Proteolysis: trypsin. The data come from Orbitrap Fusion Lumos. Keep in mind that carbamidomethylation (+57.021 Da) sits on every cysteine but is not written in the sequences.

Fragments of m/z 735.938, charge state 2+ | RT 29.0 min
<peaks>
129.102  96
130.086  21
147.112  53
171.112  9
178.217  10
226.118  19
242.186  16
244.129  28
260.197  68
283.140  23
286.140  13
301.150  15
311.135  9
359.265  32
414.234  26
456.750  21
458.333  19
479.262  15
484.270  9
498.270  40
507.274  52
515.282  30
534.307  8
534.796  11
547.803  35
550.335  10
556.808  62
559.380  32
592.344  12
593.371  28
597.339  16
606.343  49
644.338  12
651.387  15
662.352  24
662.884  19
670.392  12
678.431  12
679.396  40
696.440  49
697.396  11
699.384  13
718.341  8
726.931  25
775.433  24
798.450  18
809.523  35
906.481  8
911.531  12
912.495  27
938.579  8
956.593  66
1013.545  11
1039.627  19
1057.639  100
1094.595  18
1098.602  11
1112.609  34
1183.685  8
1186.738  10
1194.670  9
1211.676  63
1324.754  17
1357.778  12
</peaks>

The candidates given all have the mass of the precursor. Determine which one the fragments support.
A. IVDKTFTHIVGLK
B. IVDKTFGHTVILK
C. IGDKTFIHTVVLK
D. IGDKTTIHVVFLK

C, namely IGDKTFIHTVVLK.

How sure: very strong, 99%
Ion assignments:
y1+: 147.11
y2+: 260.20
y3+: 359.27
y4+: 458.33
y5+: 559.38
y6+: 696.44
y7+: 809.52
y8+: 956.59
y9+: 1057.64
y10++: 593.37
y12+: 1357.78
y12++: 679.40
b2+: 171.11
b3+: 286.14
b4+: 414.23
b5+: 515.28
b6+: 662.35
b7+: 775.43
b8+: 912.50
b8++: 456.75
b9+: 1013.55
b9++: 507.27
b10+: 1112.61
b10++: 556.81
b11+: 1211.68
b11++: 606.34
b12+: 1324.75
b12++: 662.88
y1-H2O+: 129.10
y1-NH3+: 130.09
y2-H2O+: 242.19
y6-H2O+: 678.43
y8-H2O+: 938.58
y9-H2O+: 1039.63
y12-H2O++: 670.39
b6-H2O+: 644.34
b9-H2O++: 498.27
b10-H2O+: 1094.60
b10-H2O++: 547.80
b11-H2O++: 597.34
a11+: 1183.69
p-H2O++: 726.93
internal DK: 244.13
internal GDK: 301.15